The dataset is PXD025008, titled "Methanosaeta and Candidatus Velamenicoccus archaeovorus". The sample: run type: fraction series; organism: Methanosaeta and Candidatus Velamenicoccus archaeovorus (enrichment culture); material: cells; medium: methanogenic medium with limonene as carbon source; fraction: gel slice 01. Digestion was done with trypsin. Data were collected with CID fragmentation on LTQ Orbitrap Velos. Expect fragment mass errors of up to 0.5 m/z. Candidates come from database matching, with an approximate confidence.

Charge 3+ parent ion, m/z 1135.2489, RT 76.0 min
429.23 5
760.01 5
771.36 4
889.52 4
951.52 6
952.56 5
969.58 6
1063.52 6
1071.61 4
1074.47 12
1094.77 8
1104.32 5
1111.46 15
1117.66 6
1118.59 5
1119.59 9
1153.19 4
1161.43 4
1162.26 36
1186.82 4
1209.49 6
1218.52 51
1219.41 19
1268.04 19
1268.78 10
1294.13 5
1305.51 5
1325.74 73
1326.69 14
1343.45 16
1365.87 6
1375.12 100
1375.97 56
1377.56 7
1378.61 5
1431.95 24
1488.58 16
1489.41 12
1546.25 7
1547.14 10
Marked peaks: 1111.46 [y21(2+)] | 1161.43 [y22(2+) +T] | 1218.52 [y23(2+) +I] | 1268.04 [y24(2+) +V] | 1375.12 [y26(2+) +VD] | 1488.58 [y28(2+) +NI] | 1546.25 [y29(2+) +D] | 429.23 [b4] | 969.58 [b9] | 771.36 [y7-NH3] | 1071.61 [y10-H2O] | 1365.87 [y26-H2O(2+)] | 951.52 [b9-H2O]
Possible identities: {"VTLDNIVDVITDETVVAAGEM(ox)ITAEKAEALEK": "weak, 60%"}
Measured neutral mass: 3402.725 Da